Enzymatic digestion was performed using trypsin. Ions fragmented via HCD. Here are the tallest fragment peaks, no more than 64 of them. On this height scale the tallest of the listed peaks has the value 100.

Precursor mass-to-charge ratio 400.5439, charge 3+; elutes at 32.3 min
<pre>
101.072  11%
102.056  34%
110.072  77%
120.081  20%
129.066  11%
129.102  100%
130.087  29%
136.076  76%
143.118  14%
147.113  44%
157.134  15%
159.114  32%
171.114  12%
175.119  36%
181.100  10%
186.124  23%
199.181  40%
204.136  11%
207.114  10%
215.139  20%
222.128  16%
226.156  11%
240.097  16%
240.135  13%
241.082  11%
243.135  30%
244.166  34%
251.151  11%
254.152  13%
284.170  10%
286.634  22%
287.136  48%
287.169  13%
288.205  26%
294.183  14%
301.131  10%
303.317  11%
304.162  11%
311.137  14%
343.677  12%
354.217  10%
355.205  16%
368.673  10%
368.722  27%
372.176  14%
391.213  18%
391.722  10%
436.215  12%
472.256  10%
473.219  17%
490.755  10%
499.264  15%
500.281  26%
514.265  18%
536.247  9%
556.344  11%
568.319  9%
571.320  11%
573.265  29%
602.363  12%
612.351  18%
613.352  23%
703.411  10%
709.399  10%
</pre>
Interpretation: QQAYPLTNHK 99%
Modifications: none
Molecular formula: C53H82N16O16
Theoretical neutral mass: 1198.6095 Da
Precursor mass error: +0.3 ppm
Share of listed intensity explained: 35%
Bonds covered: 6 of 9
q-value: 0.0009
Observed mass: 1198.610 Da
Order not shown by the fragments: A3-Y4, T7-N8
Explained peaks:
a1 101.072
imm H 110.072
y1-H2O 129.102
y1-NH3 130.087
imm Y 136.076
y1 147.113
b2-NH3 240.097
y2 284.170
b3-NH3 311.137
y6^2 355.205
y8^2 472.256
b4-H2O 473.219
y4 499.264
y5 612.351
y6 709.399